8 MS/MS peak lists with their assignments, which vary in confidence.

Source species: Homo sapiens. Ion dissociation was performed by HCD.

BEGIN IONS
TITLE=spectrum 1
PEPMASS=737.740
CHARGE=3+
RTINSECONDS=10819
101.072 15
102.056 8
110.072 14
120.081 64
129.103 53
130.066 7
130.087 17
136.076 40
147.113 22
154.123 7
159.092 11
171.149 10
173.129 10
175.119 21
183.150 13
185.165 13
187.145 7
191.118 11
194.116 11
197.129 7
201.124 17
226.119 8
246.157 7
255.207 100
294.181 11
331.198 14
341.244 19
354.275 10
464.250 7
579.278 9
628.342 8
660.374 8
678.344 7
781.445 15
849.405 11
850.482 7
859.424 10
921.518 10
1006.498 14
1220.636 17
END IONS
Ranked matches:
- (ac)-KLVINGNPITIFQERDPSK [strong]
Modified residues: acetylation on the N-terminus
Bond coverage: 6 of 18
Ion assignments:
mz,ion
101.07,Imm-Q
102.06,Imm-E
120.08,Imm-F
129.10,y1-H2O
130.09,y1-NH3
147.11,y1
331.20,y3
781.45,b7
859.42,y7
1006.50,y8
1220.64,y10

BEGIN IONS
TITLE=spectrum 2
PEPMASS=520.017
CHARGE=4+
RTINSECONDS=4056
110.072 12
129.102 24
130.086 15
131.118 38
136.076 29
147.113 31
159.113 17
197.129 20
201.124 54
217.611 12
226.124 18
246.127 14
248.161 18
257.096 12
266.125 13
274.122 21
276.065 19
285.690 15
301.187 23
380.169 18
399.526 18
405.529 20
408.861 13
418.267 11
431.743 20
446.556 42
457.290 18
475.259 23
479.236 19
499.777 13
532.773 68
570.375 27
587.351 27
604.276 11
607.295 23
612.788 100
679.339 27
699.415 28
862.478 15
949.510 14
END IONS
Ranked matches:
- (ac)-AAQEAVKLC(cam)DSYEIRPGK [very strong]
Modified residues: acetylation on the N-terminus and carbamidomethylation on C9
Bond coverage: 10 of 17
Ion assignments:
mz,ion
129.10,y1-H2O
130.09,y1-NH3
136.08,Imm-Y
147.11,y1
246.13,internal-LC(cam)-CO
274.12,internal-LC(cam)
276.07,internal-C(cam)D
285.69,y5^2
301.19,y3
408.86,y10^3
431.74,y7^2
446.56,y11^3
457.29,y4
475.26,y8^2
532.77,y9^2
570.38,y5
604.28,y10-NH3^2
612.79,y10^2
699.42,y6
862.48,y7
949.51,y8

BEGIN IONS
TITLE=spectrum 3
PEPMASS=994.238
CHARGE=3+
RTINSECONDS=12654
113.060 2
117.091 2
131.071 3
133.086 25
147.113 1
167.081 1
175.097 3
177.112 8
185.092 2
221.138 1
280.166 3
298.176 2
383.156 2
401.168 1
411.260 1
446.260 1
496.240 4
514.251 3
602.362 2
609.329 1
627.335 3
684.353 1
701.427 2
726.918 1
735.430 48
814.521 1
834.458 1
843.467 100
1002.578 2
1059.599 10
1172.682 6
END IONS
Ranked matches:
- LSQGQVLKLEAKTDPSILGGMIVRIGEK [strong]
Modified residues: none
Bond coverage: 10 of 27
Ion assignments:
mz,ion
147.11,y1
167.08,internal-PS-H2O
185.09,internal-PS
280.17,internal-PSI-H2O
298.18,internal-PSI
401.17,internal-TDPS
411.26,internal-PSIL
446.26,y4
602.36,y5
701.43,y6
726.92,y14-NH3^2
735.43,y14^2
814.52,y7
834.46,y16-H2O^2
843.47,y16^2
1002.58,y9
1059.60,y10
1172.68,y11

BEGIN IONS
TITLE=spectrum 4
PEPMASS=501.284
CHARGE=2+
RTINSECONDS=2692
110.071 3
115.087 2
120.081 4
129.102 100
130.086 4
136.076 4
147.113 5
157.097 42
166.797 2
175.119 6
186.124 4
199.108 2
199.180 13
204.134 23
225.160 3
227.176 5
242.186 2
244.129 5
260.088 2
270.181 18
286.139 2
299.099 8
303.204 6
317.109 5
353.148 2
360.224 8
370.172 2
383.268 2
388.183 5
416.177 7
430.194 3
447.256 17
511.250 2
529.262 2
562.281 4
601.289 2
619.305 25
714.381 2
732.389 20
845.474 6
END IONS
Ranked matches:
- (carb)-LLIGDSGVGK [weak]
- (carb)-LIIGDSGVGK [very weak]
- (carb)-IILGDSGVGK [very weak]
Mass alone cannot separate the I and L versions.
Ion assignments under the best match:
mz,ion
129.10,a1
130.09,y1-NH3
147.11,y1
157.10,b1
186.12,y2-H2O
199.18,internal-LI-CO
204.13,y2
227.18,internal-LI
242.19,a2
244.13,internal-SGV
260.09,internal-GDS
270.18,b2
286.14,internal-IGD
303.20,y3
317.11,internal-GDSG
360.22,y4
383.27,b3
447.26,y5
562.28,y6
601.29,y7-H2O
619.31,y7
714.38,y8-H2O
732.39,y8
845.47,y9

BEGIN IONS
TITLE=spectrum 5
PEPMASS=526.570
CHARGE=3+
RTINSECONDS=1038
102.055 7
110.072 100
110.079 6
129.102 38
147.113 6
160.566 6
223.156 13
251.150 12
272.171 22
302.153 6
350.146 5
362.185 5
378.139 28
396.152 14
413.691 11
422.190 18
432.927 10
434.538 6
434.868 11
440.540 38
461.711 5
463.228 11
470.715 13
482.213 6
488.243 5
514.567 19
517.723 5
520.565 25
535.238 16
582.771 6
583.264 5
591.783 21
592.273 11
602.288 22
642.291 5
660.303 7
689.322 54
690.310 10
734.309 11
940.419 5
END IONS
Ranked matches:
- EEHIEGGHSNTDRP [very strong]
Modified residues: none
Bond coverage: 9 of 13
Ion assignments:
mz,ion
102.06,a1
110.07,Imm-H
223.16,internal-HI-CO
251.15,internal-HI
272.17,y2
378.14,b3-H2O
396.15,b3
413.69,y7^2
440.54,y12^3
461.71,y9-H2O^2
470.72,y9^2
488.24,y4
520.57,precursor-H2O^3
535.24,y10^2
582.77,y11-H2O^2
583.26,y11-NH3^2
591.78,y11^2
602.29,y5
660.30,y12^2
689.32,y6
734.31,b7-H2O
940.42,y9

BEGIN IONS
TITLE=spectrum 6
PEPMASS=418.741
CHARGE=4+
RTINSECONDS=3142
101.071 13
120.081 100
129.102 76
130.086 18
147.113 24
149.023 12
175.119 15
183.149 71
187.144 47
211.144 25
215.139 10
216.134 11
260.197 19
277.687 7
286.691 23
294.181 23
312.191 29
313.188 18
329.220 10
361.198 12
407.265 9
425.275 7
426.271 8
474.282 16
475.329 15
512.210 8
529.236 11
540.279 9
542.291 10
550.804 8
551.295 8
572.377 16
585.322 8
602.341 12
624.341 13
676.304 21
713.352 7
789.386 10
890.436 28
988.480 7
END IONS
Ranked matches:
- PITIFQERDPSKIK [very strong]
Modified residues: none
Bond coverage: 7 of 13
Ion assignments:
mz,ion
101.07,Imm-Q
120.08,Imm-F
129.10,y1-H2O
130.09,y1-NH3
147.11,y1
183.15,a2
187.14,internal-IT-CO
211.14,b2
215.14,internal-IT
216.13,internal-SK
260.20,y2
277.69,y5-H2O^2
286.69,y5^2
294.18,b3-H2O
312.19,b3
313.19,internal-PSK
329.22,internal-SKI
407.27,b4-H2O
425.28,b4
426.27,internal-PSKI
529.24,internal-QERD
542.29,y9-NH3^2
550.80,y9^2
572.38,y5
624.34,y10^2

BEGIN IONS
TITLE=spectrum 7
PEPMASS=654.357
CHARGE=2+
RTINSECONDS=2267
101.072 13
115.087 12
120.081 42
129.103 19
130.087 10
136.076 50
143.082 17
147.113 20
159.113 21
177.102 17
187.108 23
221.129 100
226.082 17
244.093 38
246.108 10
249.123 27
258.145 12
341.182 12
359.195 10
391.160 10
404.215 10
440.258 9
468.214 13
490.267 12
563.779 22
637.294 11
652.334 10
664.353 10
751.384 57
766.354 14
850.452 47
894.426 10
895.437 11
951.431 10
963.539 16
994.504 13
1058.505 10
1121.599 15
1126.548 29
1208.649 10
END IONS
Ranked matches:
- VSGTLVSSSTLEK [very strong]
Modified residues: none
Bond coverage: 7 of 12
Ion assignments:
mz,ion
129.10,y1-H2O
130.09,y1-NH3
147.11,y1
159.11,a2
187.11,b2
246.11,internal-SGT
258.15,y2-H2O
359.20,internal-SGTL
664.35,y6
751.38,y7
850.45,y8
963.54,y9
1121.60,y11
1208.65,y12

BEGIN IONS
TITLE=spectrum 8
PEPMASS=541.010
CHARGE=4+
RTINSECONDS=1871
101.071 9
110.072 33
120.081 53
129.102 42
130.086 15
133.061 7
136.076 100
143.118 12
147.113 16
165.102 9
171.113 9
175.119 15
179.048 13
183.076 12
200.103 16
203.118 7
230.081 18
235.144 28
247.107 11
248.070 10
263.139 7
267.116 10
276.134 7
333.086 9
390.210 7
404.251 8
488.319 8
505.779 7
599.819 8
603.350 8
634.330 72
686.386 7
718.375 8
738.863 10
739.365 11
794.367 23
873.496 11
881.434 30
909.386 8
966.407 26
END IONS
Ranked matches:
- VYM(ox)FQYDSTHGKFHGTVK [strong]
Modified residues: oxidation on M3
Bond coverage: 7 of 17
Ion assignments:
mz,ion
101.07,Imm-Q
110.07,Imm-H
120.08,Imm-F
129.10,y1-H2O
130.09,y1-NH3
136.08,Imm-Y
147.11,y1
235.14,a2
263.14,b2
276.13,internal-FQ
404.25,y4
505.78,y9^2
599.82,y11^2
738.86,y13^2
739.37,y13^2 iso1
873.50,y8